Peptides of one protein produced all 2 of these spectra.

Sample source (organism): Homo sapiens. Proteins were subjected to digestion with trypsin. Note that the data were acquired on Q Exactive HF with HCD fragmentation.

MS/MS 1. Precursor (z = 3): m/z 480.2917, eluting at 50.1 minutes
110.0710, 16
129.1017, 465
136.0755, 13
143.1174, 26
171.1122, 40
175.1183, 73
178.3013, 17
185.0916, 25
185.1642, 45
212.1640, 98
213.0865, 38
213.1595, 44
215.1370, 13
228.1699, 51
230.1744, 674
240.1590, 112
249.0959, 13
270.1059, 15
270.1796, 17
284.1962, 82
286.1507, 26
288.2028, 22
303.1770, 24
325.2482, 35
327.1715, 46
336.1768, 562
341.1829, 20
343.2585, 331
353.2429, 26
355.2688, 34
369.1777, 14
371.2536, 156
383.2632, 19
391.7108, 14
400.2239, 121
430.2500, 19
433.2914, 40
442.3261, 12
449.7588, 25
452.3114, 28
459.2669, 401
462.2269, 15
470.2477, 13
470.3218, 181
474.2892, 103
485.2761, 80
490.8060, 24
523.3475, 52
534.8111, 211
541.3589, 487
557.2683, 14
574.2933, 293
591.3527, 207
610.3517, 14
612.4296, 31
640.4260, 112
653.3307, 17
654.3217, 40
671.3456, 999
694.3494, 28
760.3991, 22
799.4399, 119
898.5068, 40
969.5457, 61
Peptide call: RTLVAVKPDGVQR
Chance of being right: 90%
Fragment assignments: 143.1174 [int(VA-CO)], 171.1122 [int(VA)], 175.1183 [y1], 185.0916 [int(PD-CO)], 185.1642 [int(LV-CO)], 213.0865 [int(PD)], 213.1595 [int(LV)], 215.1370 [int(TL)], 228.1699 [int(VK)], 270.1059 [int(PDG)], 270.1796 [int(VAV)], 284.1962 [int(LVA)], 286.1507 [y2-NH3], 303.1770 [y2], 327.1715 [y6-H2O 2+], 336.1768 [y6 2+], 341.1829 [int(KPD)], 369.1777 [int(PDGV)], 383.2632 [int(LVAV)], 391.7108 [y7-NH3 2+], 400.2239 [y7 2+], 449.7588 [y8 2+], 459.2669 [y4], 485.2761 [y9 2+], 534.8111 [y10 2+], 557.2683 [y5-NH3], 574.2933 [y5], 591.3527 [y11 2+], 653.3307 [y6-H2O], 654.3217 [y6-NH3], 671.3456 [y6], 799.4399 [y7], 898.5068 [y8], 969.5457 [y9]

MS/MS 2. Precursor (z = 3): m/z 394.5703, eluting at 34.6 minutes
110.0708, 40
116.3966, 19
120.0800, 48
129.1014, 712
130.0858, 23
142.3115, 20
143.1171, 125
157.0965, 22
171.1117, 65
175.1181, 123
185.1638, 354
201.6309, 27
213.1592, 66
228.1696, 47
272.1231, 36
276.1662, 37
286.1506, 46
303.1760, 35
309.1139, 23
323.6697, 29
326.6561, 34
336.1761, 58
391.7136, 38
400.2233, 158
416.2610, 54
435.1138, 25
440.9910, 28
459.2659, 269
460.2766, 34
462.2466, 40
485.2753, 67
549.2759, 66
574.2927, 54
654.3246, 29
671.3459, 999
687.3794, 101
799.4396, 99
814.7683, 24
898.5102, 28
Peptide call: LVAVKPDGVQR
Chance of being right: 99%
Fragment assignments: 129.1014 [int(GV-CO)], 143.1171 [int(VA-CO)], 157.0965 [int(GV)], 171.1117 [int(VA)], 175.1181 [y1], 185.1638 [a2], 213.1592 [b2], 228.1696 [int(VK)], 272.1231 [int(DGV)], 286.1506 [y2-NH3], 303.1760 [y2], 336.1761 [y6 2+], 391.7136 [y7-NH3 2+], 400.2233 [y7 2+], 459.2659 [y4], 485.2753 [y9 2+], 574.2927 [y5], 654.3246 [y6-NH3], 671.3459 [y6], 799.4396 [y7], 898.5102 [y8]

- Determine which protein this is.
  Nucleoside diphosphate kinase, mitochondrial (NME4, O00746).

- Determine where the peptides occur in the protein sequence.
  RTLVAVKPDGVQR (39-51), LVAVKPDGVQR (41-51).

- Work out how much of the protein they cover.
  7% of the sequence (13 out of 187 residues).